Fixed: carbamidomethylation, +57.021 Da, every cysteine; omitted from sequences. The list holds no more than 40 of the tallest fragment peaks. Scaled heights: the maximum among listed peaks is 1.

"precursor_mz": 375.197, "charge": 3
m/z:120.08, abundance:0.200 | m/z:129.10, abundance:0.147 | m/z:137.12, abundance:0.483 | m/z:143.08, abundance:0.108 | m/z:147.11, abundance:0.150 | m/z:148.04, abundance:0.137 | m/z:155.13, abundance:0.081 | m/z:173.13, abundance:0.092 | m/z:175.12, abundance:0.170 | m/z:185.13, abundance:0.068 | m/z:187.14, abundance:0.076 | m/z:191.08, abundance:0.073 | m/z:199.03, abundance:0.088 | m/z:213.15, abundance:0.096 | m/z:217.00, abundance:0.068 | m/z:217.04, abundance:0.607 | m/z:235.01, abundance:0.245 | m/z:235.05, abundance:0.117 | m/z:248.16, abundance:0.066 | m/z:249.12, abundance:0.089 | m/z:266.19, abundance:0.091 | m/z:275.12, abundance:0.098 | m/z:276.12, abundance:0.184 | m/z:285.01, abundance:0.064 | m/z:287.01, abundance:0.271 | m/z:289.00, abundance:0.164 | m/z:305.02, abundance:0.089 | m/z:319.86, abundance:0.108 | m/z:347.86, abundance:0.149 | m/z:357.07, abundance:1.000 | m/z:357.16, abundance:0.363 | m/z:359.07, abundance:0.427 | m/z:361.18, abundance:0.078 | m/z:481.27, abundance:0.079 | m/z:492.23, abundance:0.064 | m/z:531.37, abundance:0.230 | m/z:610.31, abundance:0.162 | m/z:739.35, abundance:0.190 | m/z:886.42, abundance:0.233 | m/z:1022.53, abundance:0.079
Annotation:
137.12 → y1-H2O
886.42 → y6
120.08 → immonium F
739.35 → y5
610.31 → y4
155.13 → y1
481.27 → y3
1022.53 → y7
361.18 → y5-H2O^2+
Peptide candidates:
  TK[Label:13C(6)15N(2)]FEECR[Label:13C(6)15N(4)]K[Label:13C(6)15N(2)] | 99%
Modified residues: a heavy SILAC label on K2, a heavy SILAC label on R7 and a heavy SILAC label on K8; Species: Homo sapiens; Observed mass: 1122.569 Da; Order taken from the database: C6-R7

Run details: Sample from Homo sapiens. Recorded for this sample: strain: Jurkat T cells with heavy-labelled Raji B cells; material: PD-1-OST affinity-purified complexes from cell lysate; extract: Strep-Tactin affinity purification. enzyme=trypsin. Instrument used: Orbitrap Fusion Lumos. Fragment m/z values are singly charged equivalents where a charge could be assigned, and as recorded otherwise.